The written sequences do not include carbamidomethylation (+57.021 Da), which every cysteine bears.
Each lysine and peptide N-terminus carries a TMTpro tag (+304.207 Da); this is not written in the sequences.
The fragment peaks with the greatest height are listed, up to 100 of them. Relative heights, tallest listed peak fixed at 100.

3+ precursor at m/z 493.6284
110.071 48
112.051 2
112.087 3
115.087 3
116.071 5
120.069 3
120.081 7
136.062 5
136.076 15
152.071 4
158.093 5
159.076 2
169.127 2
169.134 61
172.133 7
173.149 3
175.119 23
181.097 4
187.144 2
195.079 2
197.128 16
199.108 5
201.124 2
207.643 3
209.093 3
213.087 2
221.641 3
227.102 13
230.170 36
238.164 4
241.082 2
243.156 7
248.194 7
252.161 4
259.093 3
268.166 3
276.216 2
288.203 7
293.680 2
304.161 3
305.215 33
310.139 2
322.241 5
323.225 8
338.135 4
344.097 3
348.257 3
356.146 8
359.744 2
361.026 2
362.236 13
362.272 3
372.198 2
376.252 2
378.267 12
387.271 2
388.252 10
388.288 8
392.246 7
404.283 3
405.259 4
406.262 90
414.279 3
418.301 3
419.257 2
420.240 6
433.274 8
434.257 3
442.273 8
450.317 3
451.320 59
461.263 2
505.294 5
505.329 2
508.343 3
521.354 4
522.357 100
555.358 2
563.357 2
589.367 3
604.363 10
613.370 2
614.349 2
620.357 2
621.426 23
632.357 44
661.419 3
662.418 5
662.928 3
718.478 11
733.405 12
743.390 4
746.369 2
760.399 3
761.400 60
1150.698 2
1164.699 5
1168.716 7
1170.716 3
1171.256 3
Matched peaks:
451.32 y1 +K
522.36 y2 +A
621.43 y3 +V
718.48 y4 +P
359.74 y4²⁺
406.26 b1 +T
632.36 b3 +PE
761.40 b4 +E
505.33 y2-NH3
614.35 b3-H2O
743.39 b4-H2O
378.27 a1
604.36 a3
733.41 a4
169.13 int. PV-CO
197.13 int. PV
199.11 int. PE-CO
209.09 int. PE-H2O
227.10 int. PE
241.08 int. EE-H2O
259.09 int. EE
268.17 int. PVA
338.14 int. PEE-H2O
356.15 int. PEE
305.22 intact tag
Shortlist:
1. TPEEPVAK, 0.99
Explained intensity: 59%
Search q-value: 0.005
Organism: Homo sapiens
Neutral mass: 1477.863 Da

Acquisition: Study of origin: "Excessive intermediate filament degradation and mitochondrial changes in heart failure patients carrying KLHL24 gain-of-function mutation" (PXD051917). organism=Homo sapiens. Digestion protease: trypsin. Spectra were recorded on Orbitrap Exploris 480 using HCD fragmentation.